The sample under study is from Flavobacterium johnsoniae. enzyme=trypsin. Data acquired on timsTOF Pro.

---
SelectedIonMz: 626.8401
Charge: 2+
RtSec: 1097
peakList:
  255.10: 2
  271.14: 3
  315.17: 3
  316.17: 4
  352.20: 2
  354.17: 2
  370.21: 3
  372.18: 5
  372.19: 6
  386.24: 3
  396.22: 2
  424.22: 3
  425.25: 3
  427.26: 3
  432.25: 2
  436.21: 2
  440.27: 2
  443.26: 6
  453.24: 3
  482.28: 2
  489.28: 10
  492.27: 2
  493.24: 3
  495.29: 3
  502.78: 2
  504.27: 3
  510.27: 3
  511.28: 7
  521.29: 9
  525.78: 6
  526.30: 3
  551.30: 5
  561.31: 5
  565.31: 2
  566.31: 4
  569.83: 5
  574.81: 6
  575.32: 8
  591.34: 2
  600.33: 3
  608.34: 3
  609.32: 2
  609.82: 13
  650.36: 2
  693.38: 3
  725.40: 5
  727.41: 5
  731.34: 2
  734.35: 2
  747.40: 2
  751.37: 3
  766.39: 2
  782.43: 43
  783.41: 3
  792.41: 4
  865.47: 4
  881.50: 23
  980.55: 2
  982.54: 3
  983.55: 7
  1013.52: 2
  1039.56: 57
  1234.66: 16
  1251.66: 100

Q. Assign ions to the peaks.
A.
489.28,y4
725.40,y6 +VH
782.43,y7 +G
881.50,y8 +V
982.54,y9 +T
1039.56,y10 +G
271.14,b3 +NVG
372.19,b4 +T
432.25,y8-H2O^2
511.28,y10-H2O^2
561.31,y11-NH3^2
354.17,b4-H2O
510.27,b6-H2O
315.17,internal SNI

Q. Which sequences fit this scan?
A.
1. NVGTVGVHSNIR [0.99]

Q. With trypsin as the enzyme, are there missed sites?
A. Missed sites: 0.

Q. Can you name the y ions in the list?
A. y4, y6, y7, y8, y9 and y10.

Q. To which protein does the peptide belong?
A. Uncharacterized protein (Fjoh_3605, A5FDV1), residues 39 to 50.

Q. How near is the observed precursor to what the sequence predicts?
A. The theoretical value, m/z 626.8415, yields a relative error of -2.2 ppm.